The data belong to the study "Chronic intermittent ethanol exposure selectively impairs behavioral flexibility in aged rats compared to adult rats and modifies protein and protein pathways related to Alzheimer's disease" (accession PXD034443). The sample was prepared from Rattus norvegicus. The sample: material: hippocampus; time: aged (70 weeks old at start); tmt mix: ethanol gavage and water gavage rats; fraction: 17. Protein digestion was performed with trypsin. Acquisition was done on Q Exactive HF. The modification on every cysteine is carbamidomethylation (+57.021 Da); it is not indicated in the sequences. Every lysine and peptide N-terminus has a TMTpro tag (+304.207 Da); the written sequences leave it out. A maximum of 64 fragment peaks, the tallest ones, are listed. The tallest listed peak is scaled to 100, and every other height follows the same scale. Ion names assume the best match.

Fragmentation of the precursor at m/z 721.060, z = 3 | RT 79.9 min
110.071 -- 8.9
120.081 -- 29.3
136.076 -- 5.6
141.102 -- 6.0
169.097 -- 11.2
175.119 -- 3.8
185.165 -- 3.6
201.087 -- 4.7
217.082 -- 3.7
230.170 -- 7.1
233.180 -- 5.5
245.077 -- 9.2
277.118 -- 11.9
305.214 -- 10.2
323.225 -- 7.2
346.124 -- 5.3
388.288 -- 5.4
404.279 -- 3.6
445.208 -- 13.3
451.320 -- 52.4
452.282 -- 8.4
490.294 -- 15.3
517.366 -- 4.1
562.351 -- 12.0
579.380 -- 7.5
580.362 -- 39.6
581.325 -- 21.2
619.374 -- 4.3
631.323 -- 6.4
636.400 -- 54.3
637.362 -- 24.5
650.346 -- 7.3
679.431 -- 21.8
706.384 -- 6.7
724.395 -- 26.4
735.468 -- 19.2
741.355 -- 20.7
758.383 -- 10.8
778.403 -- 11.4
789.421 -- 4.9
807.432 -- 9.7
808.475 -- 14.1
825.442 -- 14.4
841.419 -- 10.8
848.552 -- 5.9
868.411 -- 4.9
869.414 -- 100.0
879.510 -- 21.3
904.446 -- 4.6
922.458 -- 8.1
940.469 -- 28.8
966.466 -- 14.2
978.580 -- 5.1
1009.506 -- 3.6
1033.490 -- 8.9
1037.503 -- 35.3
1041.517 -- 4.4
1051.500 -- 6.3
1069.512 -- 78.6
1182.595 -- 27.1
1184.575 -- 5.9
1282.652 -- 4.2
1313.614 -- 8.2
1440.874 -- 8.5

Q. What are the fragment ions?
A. y1 (451.32), y2 (579.38), y3 (636.40), y4 (735.47), y5 (848.55), b1 (452.28), b2 (581.33), b3 (741.36), b4 (869.41), b5 (966.47), b6 (1037.50), b7 (1184.58), b8 (1313.61), y2-17 (562.35), y3-17 (619.37), a4 (841.42), a6 (1009.51), internal PA-28 (141.10), internal PA (169.10), internal FE (277.12), internal PAFE (445.21), imm F (120.08), cleaved tag (305.21)

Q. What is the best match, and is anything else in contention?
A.
1. FECQPAFELVGQK - firm
Another precursor seems to contribute: GQFSTDELVAEVEK (3+, m/z 720.73): b2 (490.29), y2 (580.36), b3 (637.36), y3 (679.43), b4 (724.40), y4 (808.48), b5 (825.44), y5 (879.51), b6 (940.47), y6 (978.58), b7 (1069.51), b8 (1182.60)